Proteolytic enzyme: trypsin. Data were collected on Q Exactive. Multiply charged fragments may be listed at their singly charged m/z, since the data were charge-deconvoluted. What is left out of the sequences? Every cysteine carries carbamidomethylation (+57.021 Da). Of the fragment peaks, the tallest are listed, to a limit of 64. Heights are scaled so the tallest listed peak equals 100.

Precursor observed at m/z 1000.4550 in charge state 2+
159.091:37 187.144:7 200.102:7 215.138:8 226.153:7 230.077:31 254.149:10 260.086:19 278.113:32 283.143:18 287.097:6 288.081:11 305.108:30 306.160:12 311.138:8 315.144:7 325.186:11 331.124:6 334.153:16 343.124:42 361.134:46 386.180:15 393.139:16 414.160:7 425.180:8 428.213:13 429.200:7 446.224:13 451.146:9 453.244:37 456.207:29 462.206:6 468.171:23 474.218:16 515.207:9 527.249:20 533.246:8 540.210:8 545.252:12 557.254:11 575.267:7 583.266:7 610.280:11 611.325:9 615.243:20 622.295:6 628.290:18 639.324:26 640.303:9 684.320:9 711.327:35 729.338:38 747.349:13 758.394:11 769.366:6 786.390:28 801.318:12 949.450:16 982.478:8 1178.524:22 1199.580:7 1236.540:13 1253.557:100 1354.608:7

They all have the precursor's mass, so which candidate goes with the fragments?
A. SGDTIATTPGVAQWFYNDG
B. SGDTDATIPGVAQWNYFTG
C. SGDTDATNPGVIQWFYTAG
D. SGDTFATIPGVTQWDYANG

A, i.e. SGDTIATTPGVAQWFYNDG. Matched b and y ions: 12 for A, 2 for B, 2 for C and 2 for D.

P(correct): 99%
Ions assigned: 305.108 [y3]; 468.171 [y4]; 615.243 [y5]; 801.318 [y6]; 1253.557 [y11]; 1354.608 [y12]; 260.086 [b3]; 361.134 [b4]; 474.218 [b5]; 545.252 [b6]; 747.349 [b8]; 1199.580 [b13]; 287.097 [y3-H2O]; 288.081 [y3-NH3]; 451.146 [y4-NH3]; 1236.540 [y11-NH3]; 343.124 [b4-H2O]; 456.207 [b5-H2O]; 527.249 [b6-H2O]; 628.290 [b7-H2O]; 729.338 [b8-H2O]; 982.478 [b11-H2O]; 446.224 [a5]; 187.144 [int(TI-CO)]; 200.102 [int(AQ)]; 215.138 [int(TI)]; 230.077 [int(ND)]; 254.149 [int(PGV)]; 278.113 [int(YN)]; 283.143 [int(FY-CO)]; 306.160 [int(WF-CO)]; 311.138 [int(FY)]; 315.144 [int(QW)]; 325.186 [int(PGVA)]; 334.153 [int(WF)]; 386.180 [int(AQW)]; 393.139 [int(YND)]; 425.180 [int(FYN)]; 453.244 [int(PGVAQ)]; 533.246 [int(AQWF)]; 540.210 [int(FYND)]; 639.324 [int(PGVAQW)]; 159.091 [imm(W)]